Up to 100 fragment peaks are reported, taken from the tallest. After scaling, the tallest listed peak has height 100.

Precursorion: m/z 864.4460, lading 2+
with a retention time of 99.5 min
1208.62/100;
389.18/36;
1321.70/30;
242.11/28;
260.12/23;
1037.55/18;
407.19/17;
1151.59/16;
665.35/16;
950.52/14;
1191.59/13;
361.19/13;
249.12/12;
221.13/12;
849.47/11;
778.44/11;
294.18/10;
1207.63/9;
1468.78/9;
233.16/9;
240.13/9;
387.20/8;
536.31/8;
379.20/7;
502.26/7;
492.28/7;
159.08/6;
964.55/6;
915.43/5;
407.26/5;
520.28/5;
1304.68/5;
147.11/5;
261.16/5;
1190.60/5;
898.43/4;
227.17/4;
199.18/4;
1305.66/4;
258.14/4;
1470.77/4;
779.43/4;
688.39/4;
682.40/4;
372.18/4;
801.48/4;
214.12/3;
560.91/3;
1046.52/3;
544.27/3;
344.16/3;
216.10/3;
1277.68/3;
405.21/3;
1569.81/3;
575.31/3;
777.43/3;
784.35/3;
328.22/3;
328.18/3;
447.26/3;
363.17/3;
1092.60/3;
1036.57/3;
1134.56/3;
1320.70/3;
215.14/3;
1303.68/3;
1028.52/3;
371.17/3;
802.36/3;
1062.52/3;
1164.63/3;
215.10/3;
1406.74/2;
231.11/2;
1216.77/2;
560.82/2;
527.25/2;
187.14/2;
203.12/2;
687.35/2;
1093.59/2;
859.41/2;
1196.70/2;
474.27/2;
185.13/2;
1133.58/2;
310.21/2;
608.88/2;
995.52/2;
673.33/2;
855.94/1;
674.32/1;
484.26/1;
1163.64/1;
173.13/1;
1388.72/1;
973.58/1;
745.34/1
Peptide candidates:
1. ASTFIGNSTAIQ[+0.9840]ELFK | very strong, 99%
Modified residues: deamidation on Q12
Elemental formula: C78H122N18O26
Theoretical neutral mass: 1726.8778 Da
Mass error: -0.2 ppm
Cleavages seen: 13 of 15
Observed mass: 1726.877 Da
Order not shown by the fragments: A1-S2, A10-I11
Annotated peaks:
ion	m/z
y1	147.11
b2	159.08
internal AI	185.13
internal TF-CO	221.13
internal TF-H2O	231.11
internal FI-CO	233.16
b3-H2O	242.11
internal TF	249.12
b3	260.12
internal FI	261.16
y2	294.18
a4	379.20
b4-H2O	389.18
b4	407.19
y3	407.26
a5	492.28
b5-H2O	502.26
b5	520.28
y4	536.31
y5	665.35
b7-H2O	673.33
b7-NH3	674.32
y7	849.47
precursor-NH3++	855.94
y8	950.52
y9	1037.55
b11-NH3	1046.52
y10-H2O	1133.58
y10-NH3	1134.56
y10	1151.59
y11-H2O	1190.60
y11-NH3	1191.59
y11	1208.62
y12-H2O	1303.68
y12-NH3	1304.68
y12	1321.70
y14	1569.81

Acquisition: Species: Homo sapiens. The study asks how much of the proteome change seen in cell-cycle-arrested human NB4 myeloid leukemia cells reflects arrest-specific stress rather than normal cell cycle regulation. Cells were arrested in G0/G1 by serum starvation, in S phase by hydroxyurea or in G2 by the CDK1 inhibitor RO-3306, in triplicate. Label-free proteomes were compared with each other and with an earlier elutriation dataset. Urea lysis, TCEP/iodoacetamide, Lys-C then trypsin digestion, C18 desalting, hSAX fractionation pooled into 4 fractions; nanoLC C18 50 cm, 220 min gradient, Q Exactive Top10 HCD, label-free quantification. Experimental condition: strain: NB4; material: cells; medium: RPMI-1640; method: label-free nanoLC-MS/MS, Q Exactive, Top10 HCD. Note that fragmentation was by HCD.